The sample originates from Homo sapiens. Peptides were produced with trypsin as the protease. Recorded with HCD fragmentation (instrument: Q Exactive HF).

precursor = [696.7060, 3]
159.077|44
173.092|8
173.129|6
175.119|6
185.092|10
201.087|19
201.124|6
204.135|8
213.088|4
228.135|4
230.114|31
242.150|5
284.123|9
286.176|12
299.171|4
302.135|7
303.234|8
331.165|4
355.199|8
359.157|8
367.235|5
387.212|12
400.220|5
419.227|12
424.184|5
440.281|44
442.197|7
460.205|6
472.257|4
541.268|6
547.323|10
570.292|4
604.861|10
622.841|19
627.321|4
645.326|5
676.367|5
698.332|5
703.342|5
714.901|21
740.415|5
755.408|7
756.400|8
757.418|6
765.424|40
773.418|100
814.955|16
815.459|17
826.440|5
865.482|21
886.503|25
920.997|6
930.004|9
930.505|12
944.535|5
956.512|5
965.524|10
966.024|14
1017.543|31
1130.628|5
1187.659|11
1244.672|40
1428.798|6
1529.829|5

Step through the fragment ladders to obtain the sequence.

With a charge of 3+, the precursor at m/z 696.7060 amounts to 2087.096 Da as a neutral molecule.

y ladder (C-terminus first), start = water + proton (19.018):
y2 204.135: +185.117 = a gap consistent with G + K
y4 419.227: +215.092 = a gap consistent with N + T, or Q + S
y5 547.323: +128.096 = K
y6 676.367: +129.044 = E
y7 773.418: +97.051 = P
y8 886.503: +113.085 = L/I
y9 1017.543: +131.040 = M
y10 1130.628: +113.085 = L/I
y11 1187.659: +57.031 = G
y12 1244.672: +57.013 = G
y 1428.798: +184.126 = a gap consistent with A + L/I
y 1529.829: +101.031 = T
Going from the last y ion to the whole peptide (MH+): 558.27 = an unresolved gap

b ladder as read from the N-terminus, with a proton (1.007) as the base:
b2 159.077: +158.070 = a gap consistent with A + S, or G + T
b3 230.114: +71.037 = A
b4 359.157: +129.043 = E
b5 460.205: +101.048 = T

The complement of y 1529.829 lies 99.08 from b 460.205: V

Putting the steps together: [158.070 Da]AETVT[184.126 Da]GGLMLPEK[215.092 Da][185.117 Da]. This is not a full sequence. L = Leu or Ile.

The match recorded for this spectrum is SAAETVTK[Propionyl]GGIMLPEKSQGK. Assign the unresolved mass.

158.070 = SA (calculated 158.069)
184.126 = K[Propionyl] (calculated 184.121)
215.092 = SQ (calculated 215.091)
185.117 = GK (calculated 185.116)
Calculated mass 2087.093 Da; observed 2087.096 Da.

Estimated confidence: 0.90
Explained peaks: [(159.077, "b2"), (173.092, "internal AE-CO"), (173.129, "internal TV-CO"), (201.087, "internal AE"), (201.124, "internal TV"), (204.135, "y2"), (228.135, "internal GGI"), (230.114, "b3"), (242.150, "internal K[Propionyl]G"), (284.123, "internal AET-H2O"), (286.176, "internal TK[Propionyl]"), (299.171, "internal K[Propionyl]GG"), (302.135, "internal AET"), (331.165, "a4"), (355.199, "internal PEK"), (359.157, "b4"), (387.212, "y7²⁺"), (400.220, "internal TK[Propionyl]GG"), (419.227, "y4"), (442.197, "b5-H2O"), (460.205, "b5"), (541.268, "b6-H2O"), (547.323, "y5"), (570.292, "internal PEKSQ"), (622.841, "y12²⁺"), (676.367, "y6"), (714.901, "y13²⁺"), (755.408, "y7-H2O"), (765.424, "y14²⁺"), (773.418, "y7"), (814.955, "y15²⁺"), (815.459, "y15²⁺ 13C"), (826.440, "b8-H2O"), (865.482, "y16²⁺"), (886.503, "y8"), (920.997, "y17-H2O²⁺"), (930.004, "y17²⁺"), (930.505, "y17²⁺ 13C"), (956.512, "y18-H2O²⁺"), (965.524, "y18²⁺"), (966.024, "y18²⁺ 13C"), (1017.543, "y9"), (1130.628, "y10"), (1187.659, "y11"), (1244.672, "y12"), (1428.798, "y13"), (1529.829, "y14")]